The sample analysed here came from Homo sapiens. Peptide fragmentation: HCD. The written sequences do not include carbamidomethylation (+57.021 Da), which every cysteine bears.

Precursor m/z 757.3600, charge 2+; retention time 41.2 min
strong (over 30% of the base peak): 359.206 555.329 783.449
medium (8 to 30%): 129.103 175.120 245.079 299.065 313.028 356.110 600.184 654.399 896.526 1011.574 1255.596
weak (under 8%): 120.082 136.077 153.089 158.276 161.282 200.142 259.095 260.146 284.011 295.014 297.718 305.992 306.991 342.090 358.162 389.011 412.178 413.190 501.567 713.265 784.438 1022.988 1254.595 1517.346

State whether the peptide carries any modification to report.
None to report.

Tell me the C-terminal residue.
Arginine (R).

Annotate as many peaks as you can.
y1 = 175.120; internal ED = 245.079; b2 = 259.095; b3-H2O = 356.110; internal EDL = 358.162; y3 = 359.206; y5 = 555.329; b5-H2O = 600.184; y6 = 654.399; b6-H2O = 713.265; y8 = 896.526

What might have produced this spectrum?
EEDEDLEVPVPSR
Certainty: 99%

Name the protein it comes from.
cAMP-dependent protein kinase type II-alpha regulatory subunit (PRKAR2A, P13861), residues 81 to 93.

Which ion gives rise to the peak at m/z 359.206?
For m/z 359.206, the assignment is y3: the last 3 residues (PSR), charge 1+.

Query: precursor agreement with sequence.
theoretical_mz=757.3545; error=+7.3 ppm.